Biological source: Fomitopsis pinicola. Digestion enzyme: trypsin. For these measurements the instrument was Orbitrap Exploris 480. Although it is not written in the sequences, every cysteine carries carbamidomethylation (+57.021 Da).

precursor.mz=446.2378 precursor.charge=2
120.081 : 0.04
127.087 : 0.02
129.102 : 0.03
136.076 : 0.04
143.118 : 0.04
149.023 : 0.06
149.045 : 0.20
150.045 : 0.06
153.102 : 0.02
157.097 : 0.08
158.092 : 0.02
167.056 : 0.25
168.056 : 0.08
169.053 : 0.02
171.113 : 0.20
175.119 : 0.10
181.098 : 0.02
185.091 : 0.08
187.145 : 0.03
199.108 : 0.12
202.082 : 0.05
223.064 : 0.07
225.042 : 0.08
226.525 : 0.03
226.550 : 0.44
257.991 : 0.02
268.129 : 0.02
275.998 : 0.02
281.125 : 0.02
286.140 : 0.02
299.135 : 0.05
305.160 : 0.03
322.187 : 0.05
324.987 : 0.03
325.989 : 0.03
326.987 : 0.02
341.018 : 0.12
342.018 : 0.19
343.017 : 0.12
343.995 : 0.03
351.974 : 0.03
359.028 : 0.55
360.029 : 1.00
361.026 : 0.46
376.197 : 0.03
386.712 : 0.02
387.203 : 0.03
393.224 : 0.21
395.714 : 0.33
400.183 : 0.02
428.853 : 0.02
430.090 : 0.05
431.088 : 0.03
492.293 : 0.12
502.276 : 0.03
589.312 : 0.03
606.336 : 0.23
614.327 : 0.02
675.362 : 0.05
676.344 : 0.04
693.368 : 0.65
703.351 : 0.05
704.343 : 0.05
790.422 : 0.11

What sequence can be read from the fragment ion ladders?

The precursor m/z of 446.2378 at charge 2+ translates to a neutral mass of 890.461 Da.

y ions, from the C-terminus, starting at water plus a proton (19.018):
y1 175.119: +156.101 = R
y2 322.187: +147.068 = F
y3 393.224: +71.037 = A
y4 492.293: +99.069 = V
y5 606.336: +114.043 = N
y6 693.368: +87.032 = S
y7 790.422: +97.054 = P
Remaining mass between the last y ion and MH+: 101.05 = T

b series, N-terminal end first, starting from the mass of a proton (1.007):
b2 199.108: +198.101 = perhaps P + T (order unknown)
b3 286.140: +87.032 = S
b4 400.183: +114.043 = N

The spectrum is assigned to TPSNVAFR, calculated mass 890.461 Da.

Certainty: 0.99
Annotation: 175.119 is y1, 322.187 is y2, 393.224 is y3, 492.293 is y4, 606.336 is y5, 693.368 is y6, 790.422 is y7, 395.714 is y7²⁺, 199.108 is b2, 286.140 is b3, 400.183 is b4, 158.092 is y1-NH3, 305.160 is y2-NH3, 376.197 is y3-NH3, 589.312 is y5-NH3, 675.362 is y6-H2O, 676.344 is y6-NH3, 386.712 is y7-H2O²⁺, 387.203 is y7-NH3²⁺, 181.098 is b2-H2O, 268.129 is b3-H2O, 171.113 is a2, 281.125 is internal-PSN-H2O, 299.135 is internal-PSN, 120.081 is immonium F